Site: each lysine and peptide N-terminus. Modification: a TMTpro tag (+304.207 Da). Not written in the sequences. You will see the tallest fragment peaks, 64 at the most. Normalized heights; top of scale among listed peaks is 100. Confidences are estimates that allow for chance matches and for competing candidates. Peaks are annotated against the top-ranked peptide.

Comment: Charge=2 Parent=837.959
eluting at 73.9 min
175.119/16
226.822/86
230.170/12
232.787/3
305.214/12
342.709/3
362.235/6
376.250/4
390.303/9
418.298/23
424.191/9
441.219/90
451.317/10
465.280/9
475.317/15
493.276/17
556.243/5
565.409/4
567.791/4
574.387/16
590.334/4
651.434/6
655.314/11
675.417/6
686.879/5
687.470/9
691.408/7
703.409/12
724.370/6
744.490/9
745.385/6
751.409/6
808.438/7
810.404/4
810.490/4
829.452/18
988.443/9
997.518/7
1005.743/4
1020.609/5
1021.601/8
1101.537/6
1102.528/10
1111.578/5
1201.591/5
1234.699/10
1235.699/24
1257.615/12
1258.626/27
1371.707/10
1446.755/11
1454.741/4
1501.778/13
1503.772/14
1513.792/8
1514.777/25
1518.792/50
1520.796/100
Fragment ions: 175.12: y_1, 305.21: tag ion, 390.30: a_1, 418.30: b_1, 424.19: y_3-17, 441.22: y_3, 475.32: b_2, 556.24: y_4, 574.39: b_3, 655.31: y_5, 687.47: b_4, 744.49: b_5, 829.45: precursor-17^2, 988.44: y_8, 1020.61: b_7, 1101.54: y_9, 1234.70: b_9, 1257.62: y_11
Best candidate: LGVLGFEVDHER - confident
Modifications: only the fixed ones
Molecular formula: C69[13C]7H120N18[15N]2O22
Share of listed intensity explained: 34%
Backbone bonds with an ion: 9 of 11
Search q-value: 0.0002

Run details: The digest was prepared with trypsin. Data acquired on Orbitrap Fusion Lumos.